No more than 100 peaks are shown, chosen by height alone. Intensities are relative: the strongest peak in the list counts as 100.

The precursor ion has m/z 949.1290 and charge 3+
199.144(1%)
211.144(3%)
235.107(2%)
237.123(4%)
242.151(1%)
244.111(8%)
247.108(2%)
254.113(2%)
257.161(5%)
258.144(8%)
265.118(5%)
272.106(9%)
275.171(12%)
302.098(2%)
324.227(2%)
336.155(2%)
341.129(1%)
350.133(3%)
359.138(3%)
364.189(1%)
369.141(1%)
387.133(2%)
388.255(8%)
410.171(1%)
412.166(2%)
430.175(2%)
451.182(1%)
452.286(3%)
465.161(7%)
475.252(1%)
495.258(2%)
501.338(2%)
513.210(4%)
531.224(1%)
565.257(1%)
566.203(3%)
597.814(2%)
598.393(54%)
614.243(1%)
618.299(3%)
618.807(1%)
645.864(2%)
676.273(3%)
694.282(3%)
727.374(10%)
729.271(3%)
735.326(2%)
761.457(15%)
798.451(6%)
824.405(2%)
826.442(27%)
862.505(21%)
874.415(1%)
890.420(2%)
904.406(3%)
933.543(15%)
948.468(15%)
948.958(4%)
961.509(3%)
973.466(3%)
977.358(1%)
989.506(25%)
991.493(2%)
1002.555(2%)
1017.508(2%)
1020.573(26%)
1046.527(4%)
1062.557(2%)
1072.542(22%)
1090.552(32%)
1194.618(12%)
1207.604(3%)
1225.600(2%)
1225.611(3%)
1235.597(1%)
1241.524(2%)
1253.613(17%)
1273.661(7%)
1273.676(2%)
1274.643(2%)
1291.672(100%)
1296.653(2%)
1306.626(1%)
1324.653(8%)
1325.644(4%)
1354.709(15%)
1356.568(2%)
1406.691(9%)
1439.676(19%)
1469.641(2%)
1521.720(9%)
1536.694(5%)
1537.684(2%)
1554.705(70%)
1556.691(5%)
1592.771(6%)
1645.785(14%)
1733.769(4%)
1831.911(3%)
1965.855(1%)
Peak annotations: y2 275.17, y3 388.26, y4 501.34, y5 598.39, y6 761.46, y7 862.51, y8 933.54, y9 1020.57, y10 1194.62, y10²⁺ 597.81, y11 1291.67, y12 1406.69, y13 1521.72, y14 1592.77, b2 199.14, b6 727.37, b6²⁺ 364.19, b7 826.44, b8 989.51, b8²⁺ 495.26, b9 1090.55, b10 1253.61, b11 1324.65, b12 1439.68, b13 1554.71, y2-H2O 257.16, y2-NH3 258.14, y9-H2O 1002.56, y11-H2O 1273.66, y11-NH3 1274.64, b9-H2O 1072.54, b10-H2O 1235.60, b13-H2O 1536.69, b15-H2O²⁺ 904.41, b17-H2O 1965.86, a7 798.45, a8 961.51, a9 1062.56, a11 1296.65, int. PL 211.14, int. YA 235.11, int. YT-CO 237.12, int. IQ 242.15, int. PC(+71.04)-CO 244.11, int. YT-H2O 247.11, int. YT 265.12, int. PC(+71.04) 272.11, int. ADD 302.10, int. PLI 324.23, int. TYA 336.16, int. PC(+71.04)S-H2O 341.13, int. YAD 350.13, int. PC(+71.04)S 359.14, int. DPC(+71.04) 387.13, int. PC(+71.04)SA 430.18, int. TYAD 451.18, int. PLIQ 452.29, int. YADD 465.16, int. TYPL 475.25, int. PC(+71.04)SAT 531.22, int. PC(+71.04)SATY 694.28
First choice: VVDREQVYTYADDPC(+71.04)SATYPLIQK - probable
Modifications: propionamide on C15; Chemical formula: C126H193N31O42S; Monoisotopic mass: 2844.3640 Da; Mass error: +0.4 ppm; Share of listed intensity explained: 83%; Cleavages seen: 18 of 23; Measured neutral mass: 2844.365 Da; Order not shown by the fragments: D3-Q6, Q23-K24

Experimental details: Derived from Arabidopsis thaliana. Proteins were cut into peptides with trypsin. Instrument for these spectra: Q Exactive HF. Multiply charged fragments may be listed at their singly charged m/z, since the data were charge-deconvoluted.